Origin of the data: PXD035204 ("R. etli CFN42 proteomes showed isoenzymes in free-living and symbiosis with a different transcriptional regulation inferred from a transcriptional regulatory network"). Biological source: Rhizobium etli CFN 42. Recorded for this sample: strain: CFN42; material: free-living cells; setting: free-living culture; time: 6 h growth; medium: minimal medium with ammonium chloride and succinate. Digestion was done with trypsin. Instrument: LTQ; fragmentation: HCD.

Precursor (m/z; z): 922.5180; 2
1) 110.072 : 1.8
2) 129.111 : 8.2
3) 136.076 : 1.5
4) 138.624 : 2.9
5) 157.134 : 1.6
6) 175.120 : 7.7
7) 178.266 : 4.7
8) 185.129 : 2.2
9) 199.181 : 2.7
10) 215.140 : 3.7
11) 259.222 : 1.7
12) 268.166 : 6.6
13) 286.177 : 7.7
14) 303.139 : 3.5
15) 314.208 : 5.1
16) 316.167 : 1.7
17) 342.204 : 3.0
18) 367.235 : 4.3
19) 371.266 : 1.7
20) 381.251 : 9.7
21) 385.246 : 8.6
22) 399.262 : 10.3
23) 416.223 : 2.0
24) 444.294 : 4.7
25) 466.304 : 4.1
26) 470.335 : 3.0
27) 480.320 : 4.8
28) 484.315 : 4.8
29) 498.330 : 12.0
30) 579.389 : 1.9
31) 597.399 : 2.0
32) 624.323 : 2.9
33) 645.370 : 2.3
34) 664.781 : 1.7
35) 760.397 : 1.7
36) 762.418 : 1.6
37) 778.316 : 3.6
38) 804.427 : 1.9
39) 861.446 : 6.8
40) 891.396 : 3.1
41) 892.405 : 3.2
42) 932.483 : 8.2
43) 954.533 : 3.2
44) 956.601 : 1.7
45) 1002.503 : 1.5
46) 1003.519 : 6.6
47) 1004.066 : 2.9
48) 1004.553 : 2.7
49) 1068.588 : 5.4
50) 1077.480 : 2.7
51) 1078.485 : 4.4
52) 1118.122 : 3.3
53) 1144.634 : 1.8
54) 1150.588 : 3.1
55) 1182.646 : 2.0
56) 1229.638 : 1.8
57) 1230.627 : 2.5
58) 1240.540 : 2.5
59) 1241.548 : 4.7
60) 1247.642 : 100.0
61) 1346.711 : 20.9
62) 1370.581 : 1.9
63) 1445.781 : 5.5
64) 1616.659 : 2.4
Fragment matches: y1 = 175.120; y4 = 444.294; y8 = 804.427; y9 = 861.446; y10 = 932.483; y11 = 1003.519; y12 = 1150.588; y13 = 1247.642; y13^2 = 624.323; y14 = 1346.711; y15 = 1445.781; b2 = 185.129; b3 = 286.177; b4 = 399.262; b5 = 498.330; b6 = 597.399; y13-18 = 1229.638; b3-18 = 268.166; b4-18 = 381.251; b5-18 = 480.320; b6-18 = 579.389; a2 = 157.134; a4 = 371.266; a5 = 470.335; int. IT = 215.140; int. TLV = 314.208; int. PFA = 316.167
Best candidate: AITLVVPFAAGGSTDVVAR (0.99)
Mods: none
Formula: C83H138N22O25
Monoisotopic mass: 1843.0203 Da
Explained intensity: 68%
Source protein: Hypothetical conserved protein (RHE_CH03508, Q2K4H2)
Location: 37-55
Neutral mass: 1843.021 Da